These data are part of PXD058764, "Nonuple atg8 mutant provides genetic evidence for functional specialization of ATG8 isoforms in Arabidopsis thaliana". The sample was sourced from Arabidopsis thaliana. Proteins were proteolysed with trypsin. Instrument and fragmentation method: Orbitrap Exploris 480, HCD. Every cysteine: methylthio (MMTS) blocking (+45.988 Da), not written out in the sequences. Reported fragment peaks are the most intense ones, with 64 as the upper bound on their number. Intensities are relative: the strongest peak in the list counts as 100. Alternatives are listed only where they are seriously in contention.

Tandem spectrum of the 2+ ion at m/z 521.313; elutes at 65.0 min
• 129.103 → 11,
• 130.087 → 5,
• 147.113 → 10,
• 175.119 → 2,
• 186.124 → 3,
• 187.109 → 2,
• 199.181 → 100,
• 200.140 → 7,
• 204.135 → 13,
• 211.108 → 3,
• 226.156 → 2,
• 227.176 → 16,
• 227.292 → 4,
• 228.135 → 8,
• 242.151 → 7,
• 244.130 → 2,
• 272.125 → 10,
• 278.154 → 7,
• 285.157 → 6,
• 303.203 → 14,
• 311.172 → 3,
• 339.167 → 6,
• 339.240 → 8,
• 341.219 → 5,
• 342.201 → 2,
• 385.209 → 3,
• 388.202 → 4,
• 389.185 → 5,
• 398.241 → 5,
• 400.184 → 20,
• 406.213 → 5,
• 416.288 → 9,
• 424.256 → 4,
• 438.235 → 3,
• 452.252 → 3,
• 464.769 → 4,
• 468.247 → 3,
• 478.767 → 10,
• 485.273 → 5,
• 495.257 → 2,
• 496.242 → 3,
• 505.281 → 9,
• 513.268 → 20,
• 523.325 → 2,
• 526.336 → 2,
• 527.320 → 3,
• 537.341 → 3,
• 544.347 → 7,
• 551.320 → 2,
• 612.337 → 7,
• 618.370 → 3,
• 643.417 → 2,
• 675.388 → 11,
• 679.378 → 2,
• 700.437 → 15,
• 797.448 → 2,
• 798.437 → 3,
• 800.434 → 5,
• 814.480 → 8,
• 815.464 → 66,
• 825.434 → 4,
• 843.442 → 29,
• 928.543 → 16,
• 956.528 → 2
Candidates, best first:
1) LIS[Dehydrated]AGIVQMK [0.85]
2) something unlisted [0.15]
Modifications: dehydration on S3
Formula: C47H84N12O12S
Explained intensity: 38%
Cleavages seen: 8 of 9
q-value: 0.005
Order taken from the database: S3-A4
Identified fragments:
mz,ion
199.181,a2
227.176,b2
129.103,y1-H2O
675.388,y6
147.113,y1
505.281,y4
278.154,y2
242.151,internal AGI
130.087,y1-NH3
406.213,y3
341.219,internal IVQ
389.185,y3-NH3
398.241,internal GIVQ
424.256,b5
464.769,y9++
388.202,y3-H2O
311.172,internal IS[Dehydrated]AG
618.370,y5
537.341,b6